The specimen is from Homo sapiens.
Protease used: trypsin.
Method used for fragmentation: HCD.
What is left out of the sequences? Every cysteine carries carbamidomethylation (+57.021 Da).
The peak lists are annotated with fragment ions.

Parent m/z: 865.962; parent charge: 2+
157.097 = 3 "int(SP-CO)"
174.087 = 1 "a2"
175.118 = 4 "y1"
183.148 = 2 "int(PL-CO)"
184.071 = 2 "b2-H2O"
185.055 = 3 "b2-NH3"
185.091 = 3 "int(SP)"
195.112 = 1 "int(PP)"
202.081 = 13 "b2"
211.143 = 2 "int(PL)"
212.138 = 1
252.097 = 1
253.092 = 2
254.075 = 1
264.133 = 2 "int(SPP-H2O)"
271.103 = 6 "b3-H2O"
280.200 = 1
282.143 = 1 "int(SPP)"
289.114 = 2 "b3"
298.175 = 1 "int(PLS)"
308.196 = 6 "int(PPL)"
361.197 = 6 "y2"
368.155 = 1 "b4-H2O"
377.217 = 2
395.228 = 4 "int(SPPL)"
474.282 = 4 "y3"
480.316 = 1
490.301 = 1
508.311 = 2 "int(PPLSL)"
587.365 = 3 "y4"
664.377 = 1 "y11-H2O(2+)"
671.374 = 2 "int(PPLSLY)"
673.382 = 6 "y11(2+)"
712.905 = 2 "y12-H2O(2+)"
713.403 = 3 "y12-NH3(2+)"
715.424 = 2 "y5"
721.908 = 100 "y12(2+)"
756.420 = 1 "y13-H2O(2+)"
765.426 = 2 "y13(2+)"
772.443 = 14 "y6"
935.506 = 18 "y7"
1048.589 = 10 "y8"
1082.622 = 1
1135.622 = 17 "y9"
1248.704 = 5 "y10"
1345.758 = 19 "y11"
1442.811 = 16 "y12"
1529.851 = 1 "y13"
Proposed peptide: NSSPPLSLYGQLLWR
Probability: 0.99
Close rivals: none
Mods: none; Matched intensity: 96%; Bonds covered: 13 of 14; Source protein: Cryptochrome-1 (CRY1, Q16526); Observed mass: 1729.909 Da; Order not fixed by the main ion series: N1-S2